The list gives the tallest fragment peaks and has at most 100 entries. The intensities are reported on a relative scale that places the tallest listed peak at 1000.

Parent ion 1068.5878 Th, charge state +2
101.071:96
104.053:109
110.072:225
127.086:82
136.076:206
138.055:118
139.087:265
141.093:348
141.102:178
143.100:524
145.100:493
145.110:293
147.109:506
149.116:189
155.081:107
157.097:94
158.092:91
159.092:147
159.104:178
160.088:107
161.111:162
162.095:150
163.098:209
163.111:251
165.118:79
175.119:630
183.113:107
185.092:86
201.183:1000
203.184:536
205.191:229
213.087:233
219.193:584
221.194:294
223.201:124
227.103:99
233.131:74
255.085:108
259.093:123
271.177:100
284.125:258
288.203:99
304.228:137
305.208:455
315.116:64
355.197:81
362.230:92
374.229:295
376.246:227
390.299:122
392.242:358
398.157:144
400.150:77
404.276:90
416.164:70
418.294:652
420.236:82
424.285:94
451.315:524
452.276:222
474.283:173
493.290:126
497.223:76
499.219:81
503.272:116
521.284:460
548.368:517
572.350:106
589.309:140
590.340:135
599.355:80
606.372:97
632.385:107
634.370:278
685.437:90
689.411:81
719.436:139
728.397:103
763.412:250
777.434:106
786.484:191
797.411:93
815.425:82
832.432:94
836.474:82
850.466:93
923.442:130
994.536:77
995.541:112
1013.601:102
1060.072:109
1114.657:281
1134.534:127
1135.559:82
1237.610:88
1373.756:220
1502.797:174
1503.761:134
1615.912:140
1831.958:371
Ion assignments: y1 (175.119), y2 (288.203), y5 (572.350), y6 (685.437), y7 (786.484), y9 (1013.601), y10 (1114.657), y12 (1373.756), y13 (1502.797), b1 (392.242), b2 (521.284), b3 (634.370), b4 (763.412), b5 (923.442), b8 (1237.610), y1-NH3 (158.092), y2-NH3 (271.177), b2-H2O (503.272), a2 (493.290), a3 (606.372), p-NH3++ (1060.072)
Rank 1: (itraq8)-SELEC(cam)VTNITLANVIR (secure, 99%)
PTMs: an iTRAQ 8-plex tag on the N-terminus and carbamidomethylation on C5 | Chemical formula: C84[13C]7H158N25[15N]O30S | Monoisotopic mass: 2135.1563 Da | Mass error: +2.2 ppm | Backbone bonds with an ion: 13 of 15 | Observed mass: 2135.161 Da

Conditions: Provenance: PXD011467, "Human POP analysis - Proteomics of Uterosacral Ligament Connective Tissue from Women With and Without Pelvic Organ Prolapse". Organism(s): Homo sapiens. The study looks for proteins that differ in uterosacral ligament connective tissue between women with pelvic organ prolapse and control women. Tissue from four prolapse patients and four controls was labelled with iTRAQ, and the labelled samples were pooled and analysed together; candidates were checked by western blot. Conditions of this sample: material: uterosacral ligament connective tissue. Cleaved with trypsin. Spectra were acquired on Q Exactive.